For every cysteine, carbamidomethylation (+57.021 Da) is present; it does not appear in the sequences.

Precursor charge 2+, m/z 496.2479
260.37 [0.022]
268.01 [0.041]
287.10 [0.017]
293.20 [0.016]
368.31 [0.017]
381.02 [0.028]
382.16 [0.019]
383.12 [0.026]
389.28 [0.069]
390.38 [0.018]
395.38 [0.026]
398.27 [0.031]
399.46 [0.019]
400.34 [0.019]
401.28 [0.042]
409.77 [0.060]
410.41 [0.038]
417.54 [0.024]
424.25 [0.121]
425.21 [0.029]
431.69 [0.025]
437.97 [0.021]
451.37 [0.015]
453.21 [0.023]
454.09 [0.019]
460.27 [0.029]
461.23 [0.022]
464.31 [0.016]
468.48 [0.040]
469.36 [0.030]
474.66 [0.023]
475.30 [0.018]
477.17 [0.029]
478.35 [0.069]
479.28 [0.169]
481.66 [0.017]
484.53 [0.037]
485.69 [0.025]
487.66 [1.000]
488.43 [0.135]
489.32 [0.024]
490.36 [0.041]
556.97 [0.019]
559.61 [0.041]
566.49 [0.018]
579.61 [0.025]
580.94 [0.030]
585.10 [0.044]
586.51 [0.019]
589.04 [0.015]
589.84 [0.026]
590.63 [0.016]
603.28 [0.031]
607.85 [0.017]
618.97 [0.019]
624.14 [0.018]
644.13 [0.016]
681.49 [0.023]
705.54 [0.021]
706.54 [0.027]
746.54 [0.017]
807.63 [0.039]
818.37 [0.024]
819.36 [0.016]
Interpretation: none found

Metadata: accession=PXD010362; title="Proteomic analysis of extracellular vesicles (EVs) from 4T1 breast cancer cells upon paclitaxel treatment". Sample origin: Mus musculus. Sample conditions: strain: 4T1; material: extracellular vesicles; treatment: paclitaxel; time: 72 h; medium: EV-depleted medium with 5% FBS. Instrument | LTQ Orbitrap Elite. Fragment tolerance: 0.5 m/z.